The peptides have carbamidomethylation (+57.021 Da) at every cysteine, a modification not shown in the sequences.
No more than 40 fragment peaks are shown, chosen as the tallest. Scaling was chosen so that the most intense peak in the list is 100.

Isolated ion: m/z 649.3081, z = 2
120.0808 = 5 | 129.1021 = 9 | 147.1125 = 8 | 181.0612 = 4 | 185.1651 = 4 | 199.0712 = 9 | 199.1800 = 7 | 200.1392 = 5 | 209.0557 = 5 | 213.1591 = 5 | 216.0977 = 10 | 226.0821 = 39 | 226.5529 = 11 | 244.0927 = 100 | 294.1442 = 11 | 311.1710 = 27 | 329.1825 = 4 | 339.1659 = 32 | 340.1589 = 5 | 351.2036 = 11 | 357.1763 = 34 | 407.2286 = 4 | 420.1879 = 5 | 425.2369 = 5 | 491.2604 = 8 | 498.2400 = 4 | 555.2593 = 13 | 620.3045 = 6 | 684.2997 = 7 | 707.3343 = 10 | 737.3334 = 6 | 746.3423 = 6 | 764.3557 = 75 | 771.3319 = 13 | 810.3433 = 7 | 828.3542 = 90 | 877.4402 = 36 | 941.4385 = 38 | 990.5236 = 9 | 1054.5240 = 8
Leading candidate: ENLLGSEGM(ox)GFK
ID confidence: 99%
Other candidates: none close
Theoretical neutral mass: 1296.6020 Da | Share of listed intensity explained: 83% | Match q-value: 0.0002 | Observed mass: 1296.602 Da
Peak annotations: 120.0808 [imm F]; 129.1021 [y1-H2O+]; 147.1125 [y1+]; 216.0977 [a2+]; 226.0821 [b2-H2O+]; 244.0927 [b2+]; 329.1825 [a3+]; 339.1659 [b3-H2O+]; 351.2036 [y3+]; 357.1763 [b3+]; 491.2604 [y5-CH4SO+]; 498.2400 [y4+]; 555.2593 [y5+]; 620.3045 [y6-CH4SO+]; 684.2997 [y6+]; 707.3343 [y7-CH4SO+]; 764.3557 [y8-CH4SO+]; 771.3319 [y7+]; 810.3433 [y8-H2O+]; 828.3542 [y8+]; 877.4402 [y9-CH4SO+]; 941.4385 [y9+]; 990.5236 [y10-CH4SO+]; 1054.5240 [y10+]

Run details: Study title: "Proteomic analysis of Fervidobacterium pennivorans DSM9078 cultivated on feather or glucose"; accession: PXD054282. Species of origin: Fervidobacterium pennivorans DSM 9078. Sample conditions: strain: DSM 9078; genome: CP003260. The peptides result from digestion with trypsin. Spectra from Orbitrap Exploris 480.